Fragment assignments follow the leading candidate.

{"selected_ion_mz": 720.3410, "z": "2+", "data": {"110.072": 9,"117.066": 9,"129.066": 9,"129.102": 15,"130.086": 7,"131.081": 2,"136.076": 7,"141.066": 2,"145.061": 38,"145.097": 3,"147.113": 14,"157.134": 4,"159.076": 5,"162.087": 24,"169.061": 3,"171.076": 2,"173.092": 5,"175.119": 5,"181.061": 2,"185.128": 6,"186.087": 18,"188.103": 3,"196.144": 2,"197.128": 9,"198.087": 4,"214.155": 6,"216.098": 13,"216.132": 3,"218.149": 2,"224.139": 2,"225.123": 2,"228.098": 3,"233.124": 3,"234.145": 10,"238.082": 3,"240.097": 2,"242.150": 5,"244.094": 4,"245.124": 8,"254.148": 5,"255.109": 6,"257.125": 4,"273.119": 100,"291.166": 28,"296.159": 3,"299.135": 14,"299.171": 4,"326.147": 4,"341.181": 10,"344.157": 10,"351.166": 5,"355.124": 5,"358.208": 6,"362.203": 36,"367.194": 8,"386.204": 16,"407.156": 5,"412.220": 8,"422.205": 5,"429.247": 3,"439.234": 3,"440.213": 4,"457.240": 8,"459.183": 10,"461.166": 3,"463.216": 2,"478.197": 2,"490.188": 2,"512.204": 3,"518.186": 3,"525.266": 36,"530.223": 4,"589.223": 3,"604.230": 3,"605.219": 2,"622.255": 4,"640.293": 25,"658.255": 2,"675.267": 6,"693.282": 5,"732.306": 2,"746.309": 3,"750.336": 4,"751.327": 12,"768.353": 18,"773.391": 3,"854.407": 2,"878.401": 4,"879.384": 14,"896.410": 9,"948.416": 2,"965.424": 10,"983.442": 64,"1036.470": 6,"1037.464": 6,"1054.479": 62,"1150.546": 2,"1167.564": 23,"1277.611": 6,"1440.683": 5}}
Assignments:
147.113 y1
234.145 y2
291.166 y3
362.203 y4
525.266 y5
640.293 y6
768.353 y7
896.410 y8
983.442 y9
1054.479 y10
1167.564 y11
145.061 b2
273.119 b3
386.204 b4
457.240 b5
129.102 y1-H2O
130.086 y1-NH3
216.132 y2-H2O
750.336 y7-H2O
751.327 y7-NH3
878.401 y8-H2O
879.384 y8-NH3
965.424 y9-H2O
1036.470 y10-H2O
1150.546 y11-NH3
1277.611 y12-H2O
255.109 b3-H2O
439.234 b5-H2O
440.213 b5-NH3
117.066 a2
245.124 a3
358.208 a4
429.247 a5
129.066 int(AG)
131.081 int(AS-CO)
141.066 int(AS-H2O)
157.134 int(LA-CO)
159.076 int(AS)
185.128 int(LA)
186.087 int(GQ)
188.103 int(SQ-CO)
198.087 int(SQ-H2O)
214.155 int(QL-CO)
216.098 int(SQ)
242.150 int(QL)
244.094 int(QD)
257.125 int(QQ)
299.171 int(GQL)
326.147 int(SQQ-H2O)
344.157 int(SQQ)
407.156 int(QDY)
459.183 int(SQQD)
478.197 int(QDYA)
136.076 immonium Y
Putative IDs:
1) SGQLASQQDYAGSK (99%)
Modified residues: none
Molecular formula: C59H94N18O24
Monoisotopic mass: 1438.6688 Da
Mass error: -1.0 ppm
Bond coverage: 12 of 13
Measured neutral mass: 1438.667 Da

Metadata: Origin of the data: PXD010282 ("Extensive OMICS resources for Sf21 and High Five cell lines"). The study covers Spodoptera frugiperda and Trichoplusia ni. Sample conditions: strain: Sf21; material: cells; extract: tryptic peptides, high pH reversed-phase prefractionated; method: MaxQuant Andromeda peak list, HCD FTMS. Digestion was done with trypsin. Charge deconvolution was applied to those fragments whose charge was readable.